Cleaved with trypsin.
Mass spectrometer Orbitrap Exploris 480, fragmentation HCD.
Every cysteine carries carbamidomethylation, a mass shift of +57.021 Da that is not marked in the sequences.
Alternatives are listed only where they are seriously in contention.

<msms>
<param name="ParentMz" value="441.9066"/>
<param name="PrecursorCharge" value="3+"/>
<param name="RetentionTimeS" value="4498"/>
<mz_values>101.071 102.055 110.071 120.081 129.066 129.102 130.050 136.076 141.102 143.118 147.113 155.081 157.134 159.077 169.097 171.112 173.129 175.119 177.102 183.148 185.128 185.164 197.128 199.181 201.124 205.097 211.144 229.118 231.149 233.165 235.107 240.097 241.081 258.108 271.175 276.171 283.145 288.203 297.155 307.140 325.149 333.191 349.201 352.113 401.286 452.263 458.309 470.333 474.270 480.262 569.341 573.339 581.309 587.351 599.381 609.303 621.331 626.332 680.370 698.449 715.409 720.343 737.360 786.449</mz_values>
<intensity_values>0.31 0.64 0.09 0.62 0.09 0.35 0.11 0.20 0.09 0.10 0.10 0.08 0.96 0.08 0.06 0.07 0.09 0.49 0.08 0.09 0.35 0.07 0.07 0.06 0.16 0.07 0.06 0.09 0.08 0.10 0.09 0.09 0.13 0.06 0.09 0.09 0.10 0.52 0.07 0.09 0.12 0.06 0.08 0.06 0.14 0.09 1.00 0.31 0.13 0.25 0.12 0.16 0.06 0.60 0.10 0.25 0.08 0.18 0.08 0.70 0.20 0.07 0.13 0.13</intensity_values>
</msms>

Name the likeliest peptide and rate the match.
KFGFEQEGLLR
Conf.: 0.99

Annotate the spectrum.
101.071 imm(Q)
102.055 imm(E)
120.081 imm(F)
175.119 y1+
271.175 y2-NH3+
276.171 b2+
288.203 y2+
333.191 b3+
349.201 y6-H2O++
401.286 y3+
452.263 a4+
458.309 y4+
480.262 b4+
569.341 y5-H2O+
581.309 a5+
587.351 y5+
609.303 b5+
715.409 y6+
737.360 b6+

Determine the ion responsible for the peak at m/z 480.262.
Ion: b4+. m/z: 480.262. Corresponds to the first 4 residues (KFGF), charge 1+.

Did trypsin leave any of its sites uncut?
Yes, 1: after K1.